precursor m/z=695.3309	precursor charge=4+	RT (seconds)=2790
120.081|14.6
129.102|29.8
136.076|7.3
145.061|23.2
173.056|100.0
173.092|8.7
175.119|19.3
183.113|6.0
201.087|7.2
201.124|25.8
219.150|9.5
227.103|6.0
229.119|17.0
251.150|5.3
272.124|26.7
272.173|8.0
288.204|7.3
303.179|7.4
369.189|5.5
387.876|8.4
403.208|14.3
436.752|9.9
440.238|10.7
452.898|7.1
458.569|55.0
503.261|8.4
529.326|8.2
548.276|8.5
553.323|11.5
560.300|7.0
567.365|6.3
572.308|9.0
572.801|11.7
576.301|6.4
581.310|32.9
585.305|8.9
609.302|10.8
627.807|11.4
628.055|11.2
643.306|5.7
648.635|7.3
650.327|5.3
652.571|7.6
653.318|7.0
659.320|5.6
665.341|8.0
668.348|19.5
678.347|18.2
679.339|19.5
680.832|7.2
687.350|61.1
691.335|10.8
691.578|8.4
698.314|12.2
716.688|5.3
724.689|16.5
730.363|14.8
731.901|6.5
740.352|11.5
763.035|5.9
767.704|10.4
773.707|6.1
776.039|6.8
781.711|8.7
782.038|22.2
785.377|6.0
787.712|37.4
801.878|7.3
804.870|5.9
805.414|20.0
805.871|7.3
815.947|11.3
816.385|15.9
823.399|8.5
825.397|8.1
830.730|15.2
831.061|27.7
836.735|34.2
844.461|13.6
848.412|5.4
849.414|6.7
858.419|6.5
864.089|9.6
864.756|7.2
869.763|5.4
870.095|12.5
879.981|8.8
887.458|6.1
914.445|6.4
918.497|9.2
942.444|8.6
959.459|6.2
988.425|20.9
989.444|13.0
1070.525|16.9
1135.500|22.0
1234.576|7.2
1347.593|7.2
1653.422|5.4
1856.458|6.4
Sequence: [Acetyl]-EVFGDTLNESRDPDRPPERYTSR
Estimated confidence: 0.90
Alternative assignments: none close
Modified residues: acetylation on the N-terminus
Precursor mass error: -2.2 ppm
Explained intensity: 30%
Backbone bonds with an ion: 8 of 22
Protein match: BTB/POZ domain-containing protein KCTD12 (KCTD12, Q96CX2)
Position in protein: 247-269
Precursor neutral mass: 2777.294 Da
Stretches of unproven order: G4-D5, T6-D12, P13-D14, P16-S22
Ion assignments: 687.350 [y11^2]; 458.569 [y11^3]; 787.712 [y20^3]; 836.735 [y21^3]; 581.310 [y9^2]; 175.119 [y1]; 678.347 [y11-18^2]; 730.363 [y18^3]; 120.081 [Imm-F]; 870.095 [y22^3 M+1]; 572.801 [y9-17^2]; 627.807 [y21^4]; 628.055 [y21^4 M+1]; 572.308 [y9-18^2]; 387.876 [y9^3]; 503.261 [y8^2]; 665.341 [y5-17]; 652.571 [y22^4]; 136.076 [Imm-Y]; 369.189 [RDP internal]; 869.763 [y22^3]

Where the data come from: This sample is of Homo sapiens origin. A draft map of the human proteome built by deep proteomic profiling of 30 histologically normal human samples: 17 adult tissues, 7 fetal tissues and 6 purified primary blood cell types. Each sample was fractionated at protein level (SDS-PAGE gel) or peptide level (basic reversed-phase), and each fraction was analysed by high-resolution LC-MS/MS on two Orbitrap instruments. Conditions of this sample: clinical group: histologically normal; time: fetal; material: ovary; extract: basic reversed-phase peptide fractionation; method: basic reversed-phase fractionation, LTQ Orbitrap Elite; fraction: 16. enzyme=trypsin. Fragmentation used: HCD.